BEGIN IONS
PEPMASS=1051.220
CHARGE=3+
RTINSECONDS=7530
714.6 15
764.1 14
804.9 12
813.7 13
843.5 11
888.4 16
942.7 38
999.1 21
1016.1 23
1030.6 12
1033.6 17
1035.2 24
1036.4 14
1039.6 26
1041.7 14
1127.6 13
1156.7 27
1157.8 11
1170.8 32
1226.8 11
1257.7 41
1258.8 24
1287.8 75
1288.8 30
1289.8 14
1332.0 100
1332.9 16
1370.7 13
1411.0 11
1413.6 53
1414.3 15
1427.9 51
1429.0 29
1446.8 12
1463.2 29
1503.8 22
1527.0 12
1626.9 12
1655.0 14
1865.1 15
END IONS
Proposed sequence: RGAPNTFVVVDMPIGAVGISMTQDLNHALK
Chance of being right: 99%
Theoretical neutral mass: 3150.6318 Da | Bond coverage: 14 of 29 | Source protein: 3-methyl-2-oxobutanoate hydroxymethyltransferase (panB, A6QK86) | Organism: Staphylococcus aureus | Neutral mass: 3150.638 Da
Marked peaks:
1287.8  b12+
1427.9  y13+
1257.7  y11+
942.7  b9+
1170.8  y10+
1288.8  b12+ M+1
1429.0  y13+ M+1
1156.7  b11+
1039.6  y9+
1258.8  y11+ M+1
1503.8  b29++
714.6  y13++
1865.1  y18+
764.1  y14++
1041.7  b10+
1655.0  y16+
1370.7  y12+
813.7  b16++
1446.8  b28++
1527.0  y14+
1157.8  b11+ M+1
843.5  b8+

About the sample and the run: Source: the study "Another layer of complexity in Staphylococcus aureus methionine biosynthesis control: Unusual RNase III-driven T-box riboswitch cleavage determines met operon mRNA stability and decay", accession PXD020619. Sample organism: Staphylococcus aureus subsp. aureus str. Newman. Experimental condition: strain: Newman; material: cells; medium: chemically defined medium without methionine; treatment: methionine addition after methionine deprivation; dose: 10 mM methionine; time: 240 min after methionine addition; method: Orbitrap Elite, label-free. enzyme=trypsin. Fragmentation technique: CID. The fragment scans are low resolution (about ±0.5 m/z).